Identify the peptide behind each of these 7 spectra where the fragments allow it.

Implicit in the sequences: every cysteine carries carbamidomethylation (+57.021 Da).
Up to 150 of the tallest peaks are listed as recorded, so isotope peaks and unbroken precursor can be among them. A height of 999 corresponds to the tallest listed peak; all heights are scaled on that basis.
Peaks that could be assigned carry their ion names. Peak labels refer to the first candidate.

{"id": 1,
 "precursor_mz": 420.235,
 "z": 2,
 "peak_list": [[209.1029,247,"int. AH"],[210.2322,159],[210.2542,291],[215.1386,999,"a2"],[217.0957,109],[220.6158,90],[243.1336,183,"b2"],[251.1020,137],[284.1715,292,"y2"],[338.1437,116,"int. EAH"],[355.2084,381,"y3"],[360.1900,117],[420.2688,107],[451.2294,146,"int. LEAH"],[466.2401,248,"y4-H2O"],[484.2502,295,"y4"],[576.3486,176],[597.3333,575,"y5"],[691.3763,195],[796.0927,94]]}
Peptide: EILEAHK (good, 85%) or none of these (speculative, 15%)
Modifications: none
Monoisotopic mass: 838.4549 Da
Order taken from the database: E1-I2, H6-K7

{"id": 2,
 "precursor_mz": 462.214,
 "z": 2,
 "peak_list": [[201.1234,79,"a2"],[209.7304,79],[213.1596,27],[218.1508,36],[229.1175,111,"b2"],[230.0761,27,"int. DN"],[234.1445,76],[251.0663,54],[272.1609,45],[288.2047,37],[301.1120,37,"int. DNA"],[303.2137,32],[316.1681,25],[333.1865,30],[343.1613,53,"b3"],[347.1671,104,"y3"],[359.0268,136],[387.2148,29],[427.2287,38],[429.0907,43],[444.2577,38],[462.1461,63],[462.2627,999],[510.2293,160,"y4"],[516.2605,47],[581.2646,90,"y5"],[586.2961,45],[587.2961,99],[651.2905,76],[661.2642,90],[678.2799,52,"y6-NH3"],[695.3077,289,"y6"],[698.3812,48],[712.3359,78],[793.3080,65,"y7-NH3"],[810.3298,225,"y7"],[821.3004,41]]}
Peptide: IDNAYGDR (good, 95%)
Modifications: none
Monoisotopic mass: 922.4145 Da
Order taken from the database: G6-R8

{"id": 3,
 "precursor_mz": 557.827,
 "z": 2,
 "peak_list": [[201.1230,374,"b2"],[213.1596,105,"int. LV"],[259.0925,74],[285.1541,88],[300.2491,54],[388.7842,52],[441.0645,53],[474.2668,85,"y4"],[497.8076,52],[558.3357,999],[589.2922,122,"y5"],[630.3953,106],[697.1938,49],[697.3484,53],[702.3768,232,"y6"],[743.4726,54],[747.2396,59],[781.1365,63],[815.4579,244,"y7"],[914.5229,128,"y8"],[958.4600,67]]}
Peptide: SLVLLDEIGR (good, 95%)
Modifications: none
Monoisotopic mass: 1113.6394 Da
Order taken from the database: S1-L2, E7-R10

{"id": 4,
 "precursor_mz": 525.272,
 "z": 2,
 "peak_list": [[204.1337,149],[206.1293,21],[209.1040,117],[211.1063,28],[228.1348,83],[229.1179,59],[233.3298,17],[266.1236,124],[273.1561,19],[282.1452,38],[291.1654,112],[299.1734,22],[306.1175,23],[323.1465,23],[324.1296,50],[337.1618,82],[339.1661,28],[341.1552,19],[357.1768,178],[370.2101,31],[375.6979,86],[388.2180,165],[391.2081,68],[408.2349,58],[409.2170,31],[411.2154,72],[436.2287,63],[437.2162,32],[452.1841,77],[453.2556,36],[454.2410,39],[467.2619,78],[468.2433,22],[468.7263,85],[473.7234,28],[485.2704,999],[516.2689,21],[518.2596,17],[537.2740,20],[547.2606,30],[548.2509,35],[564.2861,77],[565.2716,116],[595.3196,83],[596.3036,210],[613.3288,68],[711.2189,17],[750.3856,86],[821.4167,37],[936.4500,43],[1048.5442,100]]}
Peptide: none found

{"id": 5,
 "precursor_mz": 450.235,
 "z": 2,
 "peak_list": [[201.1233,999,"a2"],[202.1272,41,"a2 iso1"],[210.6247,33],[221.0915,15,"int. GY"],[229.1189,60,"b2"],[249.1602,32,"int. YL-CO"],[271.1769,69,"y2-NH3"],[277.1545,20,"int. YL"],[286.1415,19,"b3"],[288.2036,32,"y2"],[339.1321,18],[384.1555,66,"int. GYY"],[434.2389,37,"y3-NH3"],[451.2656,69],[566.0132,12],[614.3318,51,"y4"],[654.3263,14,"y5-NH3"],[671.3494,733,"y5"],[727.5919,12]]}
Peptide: DIGYYLR (tentative, 55%) or none of these (tentative, 45%)

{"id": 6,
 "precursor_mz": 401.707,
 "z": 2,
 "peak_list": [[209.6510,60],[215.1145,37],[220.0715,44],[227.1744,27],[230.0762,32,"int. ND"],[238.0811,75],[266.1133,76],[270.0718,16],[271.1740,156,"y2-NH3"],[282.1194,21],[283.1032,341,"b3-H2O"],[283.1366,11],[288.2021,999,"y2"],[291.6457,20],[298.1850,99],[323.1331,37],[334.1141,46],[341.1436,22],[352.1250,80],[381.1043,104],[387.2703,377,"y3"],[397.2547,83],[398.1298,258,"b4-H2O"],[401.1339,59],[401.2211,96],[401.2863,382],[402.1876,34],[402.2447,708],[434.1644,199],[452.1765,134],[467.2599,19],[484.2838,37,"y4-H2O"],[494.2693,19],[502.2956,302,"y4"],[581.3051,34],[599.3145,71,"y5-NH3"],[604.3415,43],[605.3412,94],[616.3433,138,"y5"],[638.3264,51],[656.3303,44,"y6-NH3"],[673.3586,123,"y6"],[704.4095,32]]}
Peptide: EGNDVLR (good, 95%)
Modifications: none
Monoisotopic mass: 801.3981 Da
Order taken from the database: L6-R7

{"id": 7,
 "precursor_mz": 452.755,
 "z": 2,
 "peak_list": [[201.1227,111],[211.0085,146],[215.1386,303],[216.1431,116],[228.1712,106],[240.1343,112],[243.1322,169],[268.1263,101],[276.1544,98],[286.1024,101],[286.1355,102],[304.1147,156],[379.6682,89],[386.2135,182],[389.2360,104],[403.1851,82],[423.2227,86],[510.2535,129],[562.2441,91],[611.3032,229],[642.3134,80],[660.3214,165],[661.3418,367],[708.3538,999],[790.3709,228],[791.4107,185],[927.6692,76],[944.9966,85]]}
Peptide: not identified

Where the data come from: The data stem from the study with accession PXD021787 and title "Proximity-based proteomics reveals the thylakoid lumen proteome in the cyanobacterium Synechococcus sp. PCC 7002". The study's record names Synechococcus sp. and Picosynechococcus sp. PCC 7002. Sample details: strain: PCC 7002; material: cells; medium: A+ medium, 37 °C, continuous light; treatment: biotin-phenol 2.5 mM 30 min then H2O2 10 mM 1 min (APEX2 labelling); extract: streptavidin enrichment of biotinylated proteins, on-bead trypsin digest. The proteins underwent trypsin digestion. Analysis was carried out on Q Exactive HF-X. Charge deconvolution was applied to those fragments whose charge was readable.